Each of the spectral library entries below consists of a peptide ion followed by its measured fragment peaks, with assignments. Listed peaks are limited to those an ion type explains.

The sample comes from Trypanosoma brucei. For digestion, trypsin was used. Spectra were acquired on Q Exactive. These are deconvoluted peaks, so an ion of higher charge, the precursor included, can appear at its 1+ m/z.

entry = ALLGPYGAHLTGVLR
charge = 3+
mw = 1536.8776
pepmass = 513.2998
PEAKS
110.072,11 [immonium H]
127.087,11 [internal GP-CO]
136.076,14 [immonium Y]
155.082,14 [internal GP]
157.134,87 [a2]
171.113,5 [internal LG]
175.119,17 [y1]
185.129,42 [b2]
251.151,7 [internal HL]
288.203,5 [y2]
318.146,9 [internal GPY]
444.294,11 [y4]
545.342,32 [y5]
658.426,36 [y6]
795.486,61 [y7]
866.524,17 [y8]
923.544,67 [y9]
1086.608,48 [y10]
1183.661,70 [y11]
1222.672,14 [y12-H2O]
1240.682,100 [y12]
1353.765,29 [y13]
END
Confidence in the match: very high

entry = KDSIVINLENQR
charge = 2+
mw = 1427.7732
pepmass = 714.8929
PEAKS
101.071,21 [immonium Q]
102.055,23 [immonium E]
175.120,94 [y1]
226.119,33 [b2-H2O]
244.129,31 [b2]
331.162,11 [b3]
417.219,11 [y3]
659.345,27 [y5]
773.389,59 [y6]
886.473,100 [y7]
985.544,100 [y8]
1185.664,44 [y10]
1300.679,31 [y11]
END
Confidence in the match: very high